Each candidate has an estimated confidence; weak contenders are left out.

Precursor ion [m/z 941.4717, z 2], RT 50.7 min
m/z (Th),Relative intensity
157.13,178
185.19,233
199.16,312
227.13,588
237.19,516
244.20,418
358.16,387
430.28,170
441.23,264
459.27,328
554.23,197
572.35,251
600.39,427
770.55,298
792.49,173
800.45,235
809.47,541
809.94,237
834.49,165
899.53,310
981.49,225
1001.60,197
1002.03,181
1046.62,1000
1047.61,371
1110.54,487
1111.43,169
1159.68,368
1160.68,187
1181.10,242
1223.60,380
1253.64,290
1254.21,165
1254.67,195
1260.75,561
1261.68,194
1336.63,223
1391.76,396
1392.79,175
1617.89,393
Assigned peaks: 244.20: y2 | 430.28: y4 | 600.39: y6 | 770.55: y8 | 899.53: y9 | 1046.62: y10 | 1159.68: y11 | 1260.75: y12 | 1391.76: y13 | 1617.89: y15 | 809.47: y15++ | 441.23: y9-H2O++ | 800.45: y15-H2O++ | 237.19: a2 | 1047.61: y10 M+1 | 1160.68: y11 M+1 | 1261.68: y12 M+1 | 1392.79: y13 M+1
Peptide: TYPEMTIFEAVGLGEPK - 99%
Elemental formula: C86H132N18O27S; Theoretical neutral mass: 1880.9230 Da; Bonds covered: 10 of 16; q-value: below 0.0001; Protein match: Ig family protein (Nmar_0231, A9A2Z9); Measured neutral mass: 1880.929 Da; Stretches of unproven order: T1-Y2, P3-E4, A10-V11, G12-L13, G14-E15, P16-K17

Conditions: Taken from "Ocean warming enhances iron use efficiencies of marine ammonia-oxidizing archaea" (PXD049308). The sample under study is from Nitrosopumilus maritimus SCM1. Experimental condition: strain: SCM1; material: whole cells; medium: trace metal clean medium with 1 mM ammonia. The proteins were cleaved with trypsin. The instrument in this experiment was Orbitrap Fusion. Fragments were measured at unit resolution, so match them within 0.5 m/z.